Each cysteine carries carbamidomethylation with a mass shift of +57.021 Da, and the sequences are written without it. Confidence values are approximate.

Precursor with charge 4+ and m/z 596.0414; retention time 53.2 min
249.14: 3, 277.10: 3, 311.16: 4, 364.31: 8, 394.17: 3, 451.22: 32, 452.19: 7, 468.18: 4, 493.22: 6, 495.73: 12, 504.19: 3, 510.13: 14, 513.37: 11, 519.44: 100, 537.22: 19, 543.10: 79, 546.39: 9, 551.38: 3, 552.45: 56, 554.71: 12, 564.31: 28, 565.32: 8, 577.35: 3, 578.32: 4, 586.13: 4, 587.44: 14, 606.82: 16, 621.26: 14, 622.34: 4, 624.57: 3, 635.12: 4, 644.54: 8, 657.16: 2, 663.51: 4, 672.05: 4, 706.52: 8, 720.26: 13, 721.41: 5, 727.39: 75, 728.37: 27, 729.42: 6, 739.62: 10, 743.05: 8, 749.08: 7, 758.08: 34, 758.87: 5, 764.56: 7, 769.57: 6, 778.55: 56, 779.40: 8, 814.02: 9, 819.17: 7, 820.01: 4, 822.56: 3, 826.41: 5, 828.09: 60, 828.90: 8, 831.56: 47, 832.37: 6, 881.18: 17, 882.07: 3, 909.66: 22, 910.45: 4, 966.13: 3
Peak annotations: y3 = 451.22 | y4 = 564.31 | y5 = 727.39 | y5(2+) = 364.31 | y6 = 826.41 | y11(2+) = 672.05 | y13(2+) = 758.08 | y14(2+) = 831.56 | y14(3+) = 554.71 | y15(2+) = 881.18 | y18(3+) = 706.52 | y19(3+) = 739.62 | b3 = 394.17 | b4 = 493.22 | b5 = 621.26 | b5(2+) = 311.16 | b6 = 720.26 | b13(3+) = 495.73 | b14(2+) = 778.55 | b14(3+) = 519.44 | b15(2+) = 828.09 | b15(3+) = 552.45 | b16(2+) = 909.66 | b16(3+) = 606.82 | b17(2+) = 966.13 | y4-H2O or b15-H2O(3+) = 546.39 | y3 iso1 = 452.19 | y4 iso1 = 565.32 | b5 iso1 = 622.34 | b6 iso1 = 721.41 | y5 iso1 = 728.37
First choice: [Formyl]-HVEVQVFGDHHGNAVYLFER
How sure: leaning, 80%
Also possible: something unlisted - doubtful, 20%
Neutral mass: 2380.136 Da

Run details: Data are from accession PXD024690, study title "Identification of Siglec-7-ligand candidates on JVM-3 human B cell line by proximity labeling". Sample: Homo sapiens. Conditions of this sample: strain: JVM-3; material: cells; treatment: Siglec-7(R124A)-Fc binding-deficient control bait; extract: streptavidin pull-down of proximity-biotinylated proteins. The protease used was trypsin. Which instrument and fragmentation? LTQ Orbitrap Elite and CID. Fragment m/z values are accurate only to about 0.5.